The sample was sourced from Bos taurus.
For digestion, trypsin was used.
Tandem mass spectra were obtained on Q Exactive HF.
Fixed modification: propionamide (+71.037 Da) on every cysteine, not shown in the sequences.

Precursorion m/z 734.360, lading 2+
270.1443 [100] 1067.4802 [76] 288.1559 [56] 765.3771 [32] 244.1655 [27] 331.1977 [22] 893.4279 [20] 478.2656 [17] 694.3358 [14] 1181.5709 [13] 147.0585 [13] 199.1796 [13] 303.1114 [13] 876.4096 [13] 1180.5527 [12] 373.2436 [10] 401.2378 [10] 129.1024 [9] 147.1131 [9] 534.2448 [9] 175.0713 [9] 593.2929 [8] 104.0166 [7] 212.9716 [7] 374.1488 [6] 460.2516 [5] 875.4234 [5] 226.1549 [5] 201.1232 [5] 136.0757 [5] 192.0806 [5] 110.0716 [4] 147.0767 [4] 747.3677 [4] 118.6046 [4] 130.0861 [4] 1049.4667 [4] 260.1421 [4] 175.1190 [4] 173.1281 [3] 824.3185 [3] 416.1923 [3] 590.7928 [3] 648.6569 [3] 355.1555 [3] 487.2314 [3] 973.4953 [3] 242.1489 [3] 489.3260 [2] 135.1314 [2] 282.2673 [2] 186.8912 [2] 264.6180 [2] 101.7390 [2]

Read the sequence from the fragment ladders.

The precursor's neutral mass is 1466.705 Da, given m/z 734.360 and charge 2+.

y-ion ladder, read starting at the C-terminus, from H2O plus a proton (19.018):
y1 147.1131: +128.0953 = K
y2 244.1655: +97.0524 = P
y3 331.1977: +87.0322 = S
y4 478.2656: +147.0679 = F
y5 593.2929: +115.0273 = D
y6 694.3358: +101.0429 = T
y7 765.3771: +71.0413 = A
y8 893.4279: +128.0508 = Q
y9 1067.4802: +174.0523 = C(+71.04)
y10 1180.5527: +113.0725 = L/I
Interval from the last y ion to the full peptide (MH+): 287.16 = a gap that fits M + R (order open)

The b ladder begins at 1.007 (a proton) and is read from the N-terminus:
b(n) 175.0713: +174.0640 = maybe C(+71.04), or S + S
b(n) 288.1559: +113.0846 = L/I
b(n) 401.2378: +113.0819 = L/I
b(n) 875.4234: +474.1856 = an unresolved gap

From these steps alone: (174.0640 Da)LLCQATDFSPK. Read L as L or I.

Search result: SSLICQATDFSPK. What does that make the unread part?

- SS: calculated 174.064, observed 174.0640
Peptide mass: 1466.708 Da (calculated).

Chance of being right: 0.99
Peak labels:
129.1024  y1-H2O
130.0861  y1-NH3
147.0767  a2
147.1131  y1
173.1281  internal SL-CO
175.0713  b2
201.1232  internal SL
226.1549  y2-H2O
244.1655  y2
270.1443  b3-H2O
288.1559  b3
303.1114  internal CQ
331.1977  y3
373.2436  a4
374.1488  internal CQA
401.2378  b4
460.2516  y4-H2O
478.2656  y4
487.2314  internal ICQA
534.2448  y9^2+
590.7928  y10^2+
593.2929  y5
694.3358  y6
747.3677  y7-H2O
765.3771  y7
875.4234  b8
876.4096  y8-NH3
893.4279  y8
1049.4667  y9-H2O
1067.4802  y9
1180.5527  y10